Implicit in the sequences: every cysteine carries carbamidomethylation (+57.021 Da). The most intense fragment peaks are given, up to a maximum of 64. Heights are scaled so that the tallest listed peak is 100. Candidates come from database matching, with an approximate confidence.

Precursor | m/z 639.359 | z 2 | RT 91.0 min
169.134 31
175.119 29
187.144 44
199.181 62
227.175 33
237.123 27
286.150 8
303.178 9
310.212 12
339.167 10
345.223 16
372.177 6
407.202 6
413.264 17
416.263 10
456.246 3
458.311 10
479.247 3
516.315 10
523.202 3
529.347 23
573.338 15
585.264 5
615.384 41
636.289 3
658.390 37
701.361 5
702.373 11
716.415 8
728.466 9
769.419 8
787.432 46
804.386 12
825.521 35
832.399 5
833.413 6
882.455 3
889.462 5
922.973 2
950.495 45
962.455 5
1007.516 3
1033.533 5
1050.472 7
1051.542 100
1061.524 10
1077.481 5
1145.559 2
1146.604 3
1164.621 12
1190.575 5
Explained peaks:
m/z 175.119: y1
m/z 303.178: y2
m/z 416.263: y3
m/z 529.347: y4
m/z 658.390: y5
m/z 787.432: y6
m/z 950.495: y7
m/z 1051.542: y8
m/z 1164.621: y9
m/z 227.175: b2
m/z 286.150: y2-NH3
m/z 769.419: y6-H2O
m/z 1033.533: y8-H2O
m/z 310.212: b3-H2O
m/z 199.181: a2
m/z 372.177: internal-EEL
m/z 523.202: internal-TYEE
Best candidate: ILTYEELLQR
P(correct): 0.99
Molecular formula: C58H96N14O18 | Bond coverage: 9 of 9 | Neutral mass: 1276.703 Da | Specificity: one end was not made by the enzyme

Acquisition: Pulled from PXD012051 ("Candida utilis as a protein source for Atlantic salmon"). Species: Salmo salar. Experimental condition: material: blood plasma. Digestion protease: trypsin. Data acquired on Q Exactive.